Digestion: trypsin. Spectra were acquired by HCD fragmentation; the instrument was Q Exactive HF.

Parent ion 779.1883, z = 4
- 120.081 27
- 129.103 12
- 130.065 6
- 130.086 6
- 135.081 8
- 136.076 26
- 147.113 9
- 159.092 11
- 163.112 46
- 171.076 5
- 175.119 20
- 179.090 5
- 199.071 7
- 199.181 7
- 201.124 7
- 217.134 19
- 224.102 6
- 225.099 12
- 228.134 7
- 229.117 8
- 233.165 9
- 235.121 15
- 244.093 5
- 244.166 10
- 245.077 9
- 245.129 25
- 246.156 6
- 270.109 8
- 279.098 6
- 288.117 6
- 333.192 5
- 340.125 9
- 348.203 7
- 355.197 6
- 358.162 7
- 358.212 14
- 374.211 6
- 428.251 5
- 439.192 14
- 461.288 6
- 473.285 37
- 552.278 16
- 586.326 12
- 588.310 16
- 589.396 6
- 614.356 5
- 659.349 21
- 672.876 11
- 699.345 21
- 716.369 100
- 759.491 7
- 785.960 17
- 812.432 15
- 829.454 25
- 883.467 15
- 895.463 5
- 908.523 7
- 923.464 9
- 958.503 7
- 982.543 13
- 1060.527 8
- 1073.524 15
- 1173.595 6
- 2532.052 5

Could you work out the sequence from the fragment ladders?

Precursor: m/z 779.1883; charge: 4+; neutral mass: 3112.724 Da.

y ladder, read from the C-terminal end, beginning with water plus a proton (19.018):
y1 175.119: +156.101 = R
y2 246.156: +71.037 = A
y3 374.211: +128.055 = Q
y4 473.285: +99.074 = V
y5 588.310: +115.025 = D
y6 659.349: +71.039 = A
y7 716.369: +57.020 = G
y8 829.454: +113.085 = L/I
y9 958.503: +129.049 = E
y10 1073.524: +115.021 = D
From: last y ion; to: whole peptide (MH+); difference: 2040.21 = a gap of unknown composition

b series, N-terminal residue first, counted from a proton (1.007):
b2 225.099: +224.092 = a gap (could be H + S, in either order)
b3 340.125: +115.026 = D
b4 439.192: +99.067 = V
b5 552.278: +113.086 = L/I
b6 699.345: +147.067 = F
b7 812.432: +113.087 = L/I
b8 883.467: +71.035 = A
b9 982.543: +99.076 = V

Joining the ladders at b 982.543 and y 1073.524: 1058.67 = a gap of unknown composition

Result: (224.092 Da)DVLFLAV(1058.67 Da)DELGADVQAR, incomplete where a mass is shown. Any L could be I.

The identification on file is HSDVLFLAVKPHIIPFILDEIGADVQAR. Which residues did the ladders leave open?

224.092: HS, 224.091 by calculation
1058.67: KPHIIPFIL, 1058.664 by calculation
The whole peptide comes to 3112.707 Da, against 3112.724 measured.

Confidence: 99%
Peaks accounted for: y7 (716.37) | y4 (473.29) | imm F (120.08) | int PF (245.13) | y8 (829.45) | y6 (659.35) | b6 (699.35) | y1 (175.12) | int PF-CO (217.13) | b14++ (785.96) | b5 (552.28) | y5 (588.31) | b8 (883.47) | b7 (812.43) | y10 (1073.52) | int PH (235.12) | b4 (439.19) | int IPF (358.21) | b9 (982.54) | b2 (225.10) | int PFILD (586.33) | b12++ (672.88) | b3 (340.13) | int DE (245.08) | int LD (229.12) | y9 (958.50) | int PHI (348.20) | int VQ (228.13) | int LD-CO (201.12) | int LDE (358.16) | int PHII (461.29) | y3 (374.21) | y2 (246.16) | int GAD (244.09)